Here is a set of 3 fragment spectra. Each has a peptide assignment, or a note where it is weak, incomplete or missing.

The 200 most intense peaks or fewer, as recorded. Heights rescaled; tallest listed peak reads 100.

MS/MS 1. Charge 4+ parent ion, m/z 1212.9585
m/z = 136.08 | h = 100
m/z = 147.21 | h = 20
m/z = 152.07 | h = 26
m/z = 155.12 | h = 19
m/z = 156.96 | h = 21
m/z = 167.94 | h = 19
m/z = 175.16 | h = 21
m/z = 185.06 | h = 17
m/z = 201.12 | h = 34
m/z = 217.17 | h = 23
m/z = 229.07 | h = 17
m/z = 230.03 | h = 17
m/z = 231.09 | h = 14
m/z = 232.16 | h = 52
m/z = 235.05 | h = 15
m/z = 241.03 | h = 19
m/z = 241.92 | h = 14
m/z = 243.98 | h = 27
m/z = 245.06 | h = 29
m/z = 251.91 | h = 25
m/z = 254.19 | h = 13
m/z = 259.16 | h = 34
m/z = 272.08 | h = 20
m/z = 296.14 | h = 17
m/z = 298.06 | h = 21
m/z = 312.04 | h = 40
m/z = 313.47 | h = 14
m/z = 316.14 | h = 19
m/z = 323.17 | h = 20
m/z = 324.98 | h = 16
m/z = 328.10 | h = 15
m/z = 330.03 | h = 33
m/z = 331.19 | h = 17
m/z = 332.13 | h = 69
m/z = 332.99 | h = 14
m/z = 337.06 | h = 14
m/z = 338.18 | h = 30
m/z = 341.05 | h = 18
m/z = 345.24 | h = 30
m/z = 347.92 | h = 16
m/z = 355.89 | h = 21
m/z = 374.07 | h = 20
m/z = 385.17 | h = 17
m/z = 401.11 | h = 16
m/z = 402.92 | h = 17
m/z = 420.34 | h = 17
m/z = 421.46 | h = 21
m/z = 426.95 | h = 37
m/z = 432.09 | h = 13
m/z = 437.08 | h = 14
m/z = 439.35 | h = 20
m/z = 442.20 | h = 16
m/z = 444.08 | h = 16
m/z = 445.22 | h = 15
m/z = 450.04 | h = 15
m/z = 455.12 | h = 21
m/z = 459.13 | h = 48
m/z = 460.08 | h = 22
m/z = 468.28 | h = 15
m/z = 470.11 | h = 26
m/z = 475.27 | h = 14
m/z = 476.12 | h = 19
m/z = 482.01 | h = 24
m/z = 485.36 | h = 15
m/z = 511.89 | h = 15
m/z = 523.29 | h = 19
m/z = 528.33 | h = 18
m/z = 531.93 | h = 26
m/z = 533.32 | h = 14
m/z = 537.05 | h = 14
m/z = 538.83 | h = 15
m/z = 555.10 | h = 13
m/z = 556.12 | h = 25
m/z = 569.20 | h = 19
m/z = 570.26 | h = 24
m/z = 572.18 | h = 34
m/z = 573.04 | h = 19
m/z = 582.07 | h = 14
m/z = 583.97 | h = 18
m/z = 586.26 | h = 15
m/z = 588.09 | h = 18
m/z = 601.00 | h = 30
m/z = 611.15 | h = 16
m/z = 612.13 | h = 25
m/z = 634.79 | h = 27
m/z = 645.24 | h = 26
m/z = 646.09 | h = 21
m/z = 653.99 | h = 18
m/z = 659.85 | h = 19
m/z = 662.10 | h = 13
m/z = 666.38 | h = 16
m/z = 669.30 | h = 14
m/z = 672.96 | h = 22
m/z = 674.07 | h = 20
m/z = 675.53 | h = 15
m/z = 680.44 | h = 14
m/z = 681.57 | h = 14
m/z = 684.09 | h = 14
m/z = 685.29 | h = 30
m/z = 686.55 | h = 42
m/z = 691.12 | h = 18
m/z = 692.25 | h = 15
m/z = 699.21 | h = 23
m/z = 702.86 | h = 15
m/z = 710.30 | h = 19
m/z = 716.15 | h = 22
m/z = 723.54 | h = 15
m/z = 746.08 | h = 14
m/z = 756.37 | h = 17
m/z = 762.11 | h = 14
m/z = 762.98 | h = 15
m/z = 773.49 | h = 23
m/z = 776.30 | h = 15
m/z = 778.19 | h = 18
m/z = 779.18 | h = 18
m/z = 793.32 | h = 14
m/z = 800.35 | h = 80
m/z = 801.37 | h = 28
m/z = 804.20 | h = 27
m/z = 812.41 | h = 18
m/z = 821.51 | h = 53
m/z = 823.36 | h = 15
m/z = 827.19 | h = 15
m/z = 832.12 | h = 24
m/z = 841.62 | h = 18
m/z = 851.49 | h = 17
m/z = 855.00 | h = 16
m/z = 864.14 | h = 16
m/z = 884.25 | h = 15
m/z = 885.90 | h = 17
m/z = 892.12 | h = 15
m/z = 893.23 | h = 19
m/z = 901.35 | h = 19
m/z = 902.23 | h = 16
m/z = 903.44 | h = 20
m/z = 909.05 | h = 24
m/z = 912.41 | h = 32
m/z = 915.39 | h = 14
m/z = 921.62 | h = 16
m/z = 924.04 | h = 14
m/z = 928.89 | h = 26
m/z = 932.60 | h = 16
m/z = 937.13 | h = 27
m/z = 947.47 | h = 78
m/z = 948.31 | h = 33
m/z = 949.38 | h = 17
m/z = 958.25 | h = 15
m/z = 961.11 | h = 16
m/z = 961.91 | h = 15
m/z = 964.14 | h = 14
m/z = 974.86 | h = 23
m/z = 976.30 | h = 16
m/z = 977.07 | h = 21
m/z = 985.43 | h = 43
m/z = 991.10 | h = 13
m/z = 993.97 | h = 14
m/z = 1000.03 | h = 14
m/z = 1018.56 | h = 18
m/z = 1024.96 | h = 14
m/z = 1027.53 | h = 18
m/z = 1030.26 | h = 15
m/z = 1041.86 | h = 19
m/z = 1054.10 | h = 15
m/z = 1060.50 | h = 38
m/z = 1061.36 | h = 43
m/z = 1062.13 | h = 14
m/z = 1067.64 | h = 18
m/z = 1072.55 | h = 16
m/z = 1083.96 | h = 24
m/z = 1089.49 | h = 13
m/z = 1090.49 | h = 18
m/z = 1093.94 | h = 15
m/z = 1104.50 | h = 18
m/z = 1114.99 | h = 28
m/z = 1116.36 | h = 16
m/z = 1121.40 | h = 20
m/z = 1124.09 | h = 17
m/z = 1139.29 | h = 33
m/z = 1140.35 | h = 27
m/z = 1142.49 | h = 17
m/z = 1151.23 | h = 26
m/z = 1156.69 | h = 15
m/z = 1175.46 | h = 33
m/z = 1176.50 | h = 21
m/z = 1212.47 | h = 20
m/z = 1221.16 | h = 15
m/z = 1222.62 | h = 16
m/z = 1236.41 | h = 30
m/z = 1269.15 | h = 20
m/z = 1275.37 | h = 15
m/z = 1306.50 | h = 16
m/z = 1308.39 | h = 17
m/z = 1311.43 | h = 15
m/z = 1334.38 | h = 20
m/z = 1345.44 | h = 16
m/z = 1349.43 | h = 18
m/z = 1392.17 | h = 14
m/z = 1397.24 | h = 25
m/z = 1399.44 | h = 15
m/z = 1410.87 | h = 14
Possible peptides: no reliable match

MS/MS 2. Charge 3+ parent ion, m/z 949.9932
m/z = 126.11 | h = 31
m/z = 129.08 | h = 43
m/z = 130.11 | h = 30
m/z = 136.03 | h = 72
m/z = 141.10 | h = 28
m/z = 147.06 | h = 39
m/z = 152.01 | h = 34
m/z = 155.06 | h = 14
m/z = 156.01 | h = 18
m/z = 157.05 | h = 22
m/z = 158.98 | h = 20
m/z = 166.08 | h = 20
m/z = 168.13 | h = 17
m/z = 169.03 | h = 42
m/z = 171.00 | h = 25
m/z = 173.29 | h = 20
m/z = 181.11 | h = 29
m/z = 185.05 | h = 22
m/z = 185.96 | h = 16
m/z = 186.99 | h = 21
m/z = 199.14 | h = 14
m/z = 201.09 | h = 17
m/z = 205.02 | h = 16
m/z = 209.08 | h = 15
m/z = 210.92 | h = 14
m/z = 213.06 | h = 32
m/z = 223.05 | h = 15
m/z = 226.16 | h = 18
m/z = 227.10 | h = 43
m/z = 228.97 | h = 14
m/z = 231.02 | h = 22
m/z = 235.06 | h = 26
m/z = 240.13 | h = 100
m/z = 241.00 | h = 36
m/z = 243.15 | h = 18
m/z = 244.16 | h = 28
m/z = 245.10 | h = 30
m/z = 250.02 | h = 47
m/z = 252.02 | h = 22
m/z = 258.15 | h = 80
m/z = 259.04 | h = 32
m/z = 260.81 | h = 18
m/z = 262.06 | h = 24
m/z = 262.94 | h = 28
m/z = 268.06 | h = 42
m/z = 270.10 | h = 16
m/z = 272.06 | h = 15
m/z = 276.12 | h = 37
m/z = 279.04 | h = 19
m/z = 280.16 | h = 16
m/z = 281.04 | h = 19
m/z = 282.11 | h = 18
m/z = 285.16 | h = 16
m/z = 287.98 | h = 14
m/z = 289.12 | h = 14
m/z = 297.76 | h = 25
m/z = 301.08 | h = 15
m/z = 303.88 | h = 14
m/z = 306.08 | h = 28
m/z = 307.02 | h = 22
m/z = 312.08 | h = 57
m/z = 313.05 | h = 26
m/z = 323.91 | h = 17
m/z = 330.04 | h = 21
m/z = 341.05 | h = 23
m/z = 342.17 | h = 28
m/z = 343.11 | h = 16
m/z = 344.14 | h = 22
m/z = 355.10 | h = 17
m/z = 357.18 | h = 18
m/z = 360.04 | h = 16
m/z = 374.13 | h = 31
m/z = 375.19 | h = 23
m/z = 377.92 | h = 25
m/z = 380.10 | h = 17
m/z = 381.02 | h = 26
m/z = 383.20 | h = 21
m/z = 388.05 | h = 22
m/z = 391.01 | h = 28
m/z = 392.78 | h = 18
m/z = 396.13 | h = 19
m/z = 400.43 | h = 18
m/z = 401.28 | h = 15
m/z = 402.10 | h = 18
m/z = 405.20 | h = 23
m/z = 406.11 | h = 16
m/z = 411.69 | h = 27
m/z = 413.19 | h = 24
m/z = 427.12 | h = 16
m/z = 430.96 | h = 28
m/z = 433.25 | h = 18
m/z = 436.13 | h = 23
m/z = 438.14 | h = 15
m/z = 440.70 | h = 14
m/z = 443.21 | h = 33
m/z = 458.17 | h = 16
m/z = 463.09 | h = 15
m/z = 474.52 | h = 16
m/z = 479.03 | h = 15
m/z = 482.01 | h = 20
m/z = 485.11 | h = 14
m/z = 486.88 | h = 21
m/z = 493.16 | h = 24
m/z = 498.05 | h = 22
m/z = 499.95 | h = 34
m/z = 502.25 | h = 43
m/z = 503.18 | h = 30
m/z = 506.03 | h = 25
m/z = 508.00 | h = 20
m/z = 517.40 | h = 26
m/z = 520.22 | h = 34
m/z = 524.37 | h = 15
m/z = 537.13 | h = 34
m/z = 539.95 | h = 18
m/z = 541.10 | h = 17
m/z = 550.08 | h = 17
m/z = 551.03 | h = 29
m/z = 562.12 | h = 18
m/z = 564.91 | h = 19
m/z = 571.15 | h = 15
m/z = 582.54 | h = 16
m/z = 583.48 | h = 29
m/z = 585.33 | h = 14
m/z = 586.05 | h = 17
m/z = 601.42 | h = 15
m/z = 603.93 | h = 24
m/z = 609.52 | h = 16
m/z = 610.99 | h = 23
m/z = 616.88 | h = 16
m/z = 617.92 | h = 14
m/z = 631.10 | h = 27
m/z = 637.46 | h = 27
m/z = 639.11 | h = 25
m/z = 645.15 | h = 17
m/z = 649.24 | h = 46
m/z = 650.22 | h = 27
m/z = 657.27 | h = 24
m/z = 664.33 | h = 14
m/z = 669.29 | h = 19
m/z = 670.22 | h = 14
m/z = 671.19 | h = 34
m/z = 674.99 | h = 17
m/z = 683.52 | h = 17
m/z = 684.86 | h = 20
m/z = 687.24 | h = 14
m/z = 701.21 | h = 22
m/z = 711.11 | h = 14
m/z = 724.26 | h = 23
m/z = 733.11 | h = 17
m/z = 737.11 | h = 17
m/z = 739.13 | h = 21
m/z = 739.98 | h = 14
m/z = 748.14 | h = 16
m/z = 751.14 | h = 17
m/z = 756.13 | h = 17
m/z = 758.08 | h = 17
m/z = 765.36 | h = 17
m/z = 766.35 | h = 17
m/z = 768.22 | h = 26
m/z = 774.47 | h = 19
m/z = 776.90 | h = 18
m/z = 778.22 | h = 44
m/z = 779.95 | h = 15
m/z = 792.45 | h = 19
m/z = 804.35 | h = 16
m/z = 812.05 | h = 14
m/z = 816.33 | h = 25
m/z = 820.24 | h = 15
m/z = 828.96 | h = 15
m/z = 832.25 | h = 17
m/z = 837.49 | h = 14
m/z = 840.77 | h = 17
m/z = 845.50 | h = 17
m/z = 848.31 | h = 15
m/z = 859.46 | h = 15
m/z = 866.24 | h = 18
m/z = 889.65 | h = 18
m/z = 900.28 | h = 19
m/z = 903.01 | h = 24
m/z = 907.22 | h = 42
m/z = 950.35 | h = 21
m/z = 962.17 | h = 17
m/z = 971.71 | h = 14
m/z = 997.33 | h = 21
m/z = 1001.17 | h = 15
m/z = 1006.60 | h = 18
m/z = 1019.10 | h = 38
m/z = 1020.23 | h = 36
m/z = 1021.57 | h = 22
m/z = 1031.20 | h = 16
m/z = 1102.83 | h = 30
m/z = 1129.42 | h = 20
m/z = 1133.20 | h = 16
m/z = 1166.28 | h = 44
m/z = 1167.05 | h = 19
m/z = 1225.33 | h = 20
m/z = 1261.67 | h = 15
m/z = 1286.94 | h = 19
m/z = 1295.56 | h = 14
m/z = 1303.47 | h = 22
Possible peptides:
* VSALEEDM(ox)DDVES(ph)S(ph)EEEEEEDEK: 0.40
* VS(ph)ALEEDM(ox)DDVES(ph)SEEEEEEDEK: 0.30
* VS(ph)ALEEDM(ox)DDVESS(ph)EEEEEEDEK: 0.30
The fragments leave the site open.
Identified fragments (top candidate): 147.06 is y1+; 276.12 is y2+; 520.22 is y4+; 649.24 is y5+; 778.22 is y6+; 907.22 is y7+; 186.99 is b2+; 258.15 is b3+; 129.08 is y1-H2O+; 169.03 is b2-H2O+; 240.13 is b3-H2O+

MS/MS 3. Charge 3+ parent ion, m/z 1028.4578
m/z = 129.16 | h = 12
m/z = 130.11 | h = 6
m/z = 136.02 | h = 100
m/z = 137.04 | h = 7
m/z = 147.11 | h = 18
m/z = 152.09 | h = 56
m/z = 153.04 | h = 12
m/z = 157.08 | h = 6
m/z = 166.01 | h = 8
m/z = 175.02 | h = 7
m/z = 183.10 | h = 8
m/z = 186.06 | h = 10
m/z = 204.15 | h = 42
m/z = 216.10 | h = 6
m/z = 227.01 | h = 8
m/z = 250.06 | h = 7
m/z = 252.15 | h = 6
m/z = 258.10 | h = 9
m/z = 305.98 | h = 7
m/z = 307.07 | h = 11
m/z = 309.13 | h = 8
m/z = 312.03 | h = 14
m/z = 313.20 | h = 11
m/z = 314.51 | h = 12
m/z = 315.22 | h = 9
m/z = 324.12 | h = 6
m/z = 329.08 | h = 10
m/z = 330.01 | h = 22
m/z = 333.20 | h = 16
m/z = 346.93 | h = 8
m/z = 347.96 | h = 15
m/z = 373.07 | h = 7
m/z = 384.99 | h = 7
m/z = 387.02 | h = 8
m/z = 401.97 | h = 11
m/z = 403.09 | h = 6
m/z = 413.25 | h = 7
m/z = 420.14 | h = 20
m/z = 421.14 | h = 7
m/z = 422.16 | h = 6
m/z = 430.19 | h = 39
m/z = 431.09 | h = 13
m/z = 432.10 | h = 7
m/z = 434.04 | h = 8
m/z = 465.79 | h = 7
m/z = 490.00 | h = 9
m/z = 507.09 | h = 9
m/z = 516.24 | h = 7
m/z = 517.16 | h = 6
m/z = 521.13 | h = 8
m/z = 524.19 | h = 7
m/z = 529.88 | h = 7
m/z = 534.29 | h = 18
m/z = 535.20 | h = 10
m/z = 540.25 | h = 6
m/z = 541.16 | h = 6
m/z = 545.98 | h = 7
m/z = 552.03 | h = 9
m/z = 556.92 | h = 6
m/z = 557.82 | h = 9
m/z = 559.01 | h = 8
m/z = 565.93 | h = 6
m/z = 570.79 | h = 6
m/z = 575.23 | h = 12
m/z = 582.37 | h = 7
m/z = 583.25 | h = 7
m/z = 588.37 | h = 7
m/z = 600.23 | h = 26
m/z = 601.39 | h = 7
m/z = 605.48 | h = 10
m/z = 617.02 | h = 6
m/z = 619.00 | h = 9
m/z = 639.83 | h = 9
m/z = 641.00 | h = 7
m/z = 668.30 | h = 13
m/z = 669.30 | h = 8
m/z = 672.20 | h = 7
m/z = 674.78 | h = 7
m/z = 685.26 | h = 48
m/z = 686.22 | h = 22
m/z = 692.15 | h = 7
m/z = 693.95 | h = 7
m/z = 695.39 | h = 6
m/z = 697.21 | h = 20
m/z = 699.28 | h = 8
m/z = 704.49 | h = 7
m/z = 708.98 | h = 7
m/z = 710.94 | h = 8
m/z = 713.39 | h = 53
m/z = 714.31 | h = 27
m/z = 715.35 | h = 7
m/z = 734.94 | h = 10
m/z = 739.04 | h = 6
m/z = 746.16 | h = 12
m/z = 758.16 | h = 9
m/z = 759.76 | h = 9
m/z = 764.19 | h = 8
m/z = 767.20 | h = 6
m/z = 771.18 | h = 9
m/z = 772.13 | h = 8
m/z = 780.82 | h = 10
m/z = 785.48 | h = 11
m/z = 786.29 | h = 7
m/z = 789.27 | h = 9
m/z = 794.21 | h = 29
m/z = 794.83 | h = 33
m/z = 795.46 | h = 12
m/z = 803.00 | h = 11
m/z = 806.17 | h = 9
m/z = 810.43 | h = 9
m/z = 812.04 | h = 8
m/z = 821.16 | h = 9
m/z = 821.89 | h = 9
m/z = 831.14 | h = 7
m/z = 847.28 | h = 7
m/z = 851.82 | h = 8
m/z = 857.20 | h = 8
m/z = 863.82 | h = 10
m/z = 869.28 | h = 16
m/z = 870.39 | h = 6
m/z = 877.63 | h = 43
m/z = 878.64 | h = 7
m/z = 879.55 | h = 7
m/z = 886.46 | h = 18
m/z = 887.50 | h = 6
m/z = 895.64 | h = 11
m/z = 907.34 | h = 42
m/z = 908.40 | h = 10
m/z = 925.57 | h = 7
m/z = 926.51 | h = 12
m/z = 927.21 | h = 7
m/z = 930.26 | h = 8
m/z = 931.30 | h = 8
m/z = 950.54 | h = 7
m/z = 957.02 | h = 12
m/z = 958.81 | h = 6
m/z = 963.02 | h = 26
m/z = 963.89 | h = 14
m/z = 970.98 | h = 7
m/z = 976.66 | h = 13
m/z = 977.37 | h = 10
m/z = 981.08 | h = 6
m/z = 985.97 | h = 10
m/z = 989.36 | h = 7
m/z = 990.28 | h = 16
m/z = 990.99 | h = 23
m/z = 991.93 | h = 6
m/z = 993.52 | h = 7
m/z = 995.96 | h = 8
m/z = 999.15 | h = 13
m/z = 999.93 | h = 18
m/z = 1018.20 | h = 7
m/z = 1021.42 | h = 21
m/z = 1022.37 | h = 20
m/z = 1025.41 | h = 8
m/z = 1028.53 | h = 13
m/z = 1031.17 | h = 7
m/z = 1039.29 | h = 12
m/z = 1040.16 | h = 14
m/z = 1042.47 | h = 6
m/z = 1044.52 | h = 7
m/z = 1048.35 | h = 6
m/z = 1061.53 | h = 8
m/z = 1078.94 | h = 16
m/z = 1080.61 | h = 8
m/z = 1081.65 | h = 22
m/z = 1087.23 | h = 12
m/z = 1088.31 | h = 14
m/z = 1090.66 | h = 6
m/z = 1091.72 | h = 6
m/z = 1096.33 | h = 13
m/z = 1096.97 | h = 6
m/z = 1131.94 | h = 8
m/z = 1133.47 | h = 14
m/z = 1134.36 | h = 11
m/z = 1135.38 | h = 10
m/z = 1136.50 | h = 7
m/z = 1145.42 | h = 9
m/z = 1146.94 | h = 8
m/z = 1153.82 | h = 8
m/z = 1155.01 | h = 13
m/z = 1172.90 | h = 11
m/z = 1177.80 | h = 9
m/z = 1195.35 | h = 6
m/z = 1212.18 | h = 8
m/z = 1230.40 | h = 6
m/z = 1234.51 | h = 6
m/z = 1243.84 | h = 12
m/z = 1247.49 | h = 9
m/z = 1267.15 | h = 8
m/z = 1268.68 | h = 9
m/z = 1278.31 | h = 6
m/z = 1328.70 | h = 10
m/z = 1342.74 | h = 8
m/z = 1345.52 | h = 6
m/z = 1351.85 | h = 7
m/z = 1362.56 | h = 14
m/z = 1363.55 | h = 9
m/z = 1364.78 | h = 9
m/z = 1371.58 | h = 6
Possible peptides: not identified

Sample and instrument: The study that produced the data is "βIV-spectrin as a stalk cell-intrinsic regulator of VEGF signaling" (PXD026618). The sample derives from Mus musculus. Instrument used: Orbitrap Fusion Lumos. Fragment m/z values are accurate only to about 0.5.